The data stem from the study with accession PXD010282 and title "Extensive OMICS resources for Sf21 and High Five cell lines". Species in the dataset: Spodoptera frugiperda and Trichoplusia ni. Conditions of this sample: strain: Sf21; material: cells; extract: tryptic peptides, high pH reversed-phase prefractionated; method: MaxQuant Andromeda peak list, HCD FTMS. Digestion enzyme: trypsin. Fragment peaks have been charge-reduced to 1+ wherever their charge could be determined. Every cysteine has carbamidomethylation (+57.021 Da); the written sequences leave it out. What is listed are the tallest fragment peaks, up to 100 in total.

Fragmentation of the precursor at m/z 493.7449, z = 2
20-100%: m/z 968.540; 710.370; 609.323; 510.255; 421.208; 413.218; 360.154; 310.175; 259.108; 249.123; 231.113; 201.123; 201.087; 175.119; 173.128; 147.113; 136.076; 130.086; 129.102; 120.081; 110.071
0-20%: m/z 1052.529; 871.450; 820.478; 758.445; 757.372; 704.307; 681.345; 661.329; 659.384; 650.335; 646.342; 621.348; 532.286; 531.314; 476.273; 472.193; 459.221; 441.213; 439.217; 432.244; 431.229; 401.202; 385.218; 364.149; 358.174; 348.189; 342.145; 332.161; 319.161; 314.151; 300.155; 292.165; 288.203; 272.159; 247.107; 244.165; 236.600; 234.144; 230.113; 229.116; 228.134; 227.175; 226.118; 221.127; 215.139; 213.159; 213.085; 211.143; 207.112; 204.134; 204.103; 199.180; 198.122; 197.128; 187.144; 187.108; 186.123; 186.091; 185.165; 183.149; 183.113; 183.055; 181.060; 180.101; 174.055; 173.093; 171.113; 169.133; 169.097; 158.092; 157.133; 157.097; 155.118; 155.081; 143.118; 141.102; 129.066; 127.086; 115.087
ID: EFTVAEYK (confidence 99%)
Mods: none
Bonds covered: 6 of 7
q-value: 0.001
Protein: SFRICE_041089 (LOC118274794, A0A2H1VQZ2)
Organism: Spodoptera frugiperda
Observed mass: 985.475 Da
Order taken from the database: E1-F2
Identified fragments:
147.113 → y1
310.175 → y2
439.217 → y3
510.255 → y4
609.323 → y5
710.370 → y6
129.102 → y1-H2O
130.086 → y1-NH3
292.165 → y2-H2O
421.208 → y3-H2O
259.108 → b2-H2O
360.154 → b3-H2O
459.221 → b4-H2O
249.123 → a2
143.118 → internal VA-CO
171.113 → internal VA
173.093 → internal AE-CO
173.128 → internal TV-CO
183.113 → internal TV-H2O
201.087 → internal AE
201.123 → internal TV
272.159 → internal TVA
300.155 → internal VAE
348.189 → internal FTV
364.149 → internal AEY
401.202 → internal TVAE
120.081 → imm. F
136.076 → imm. Y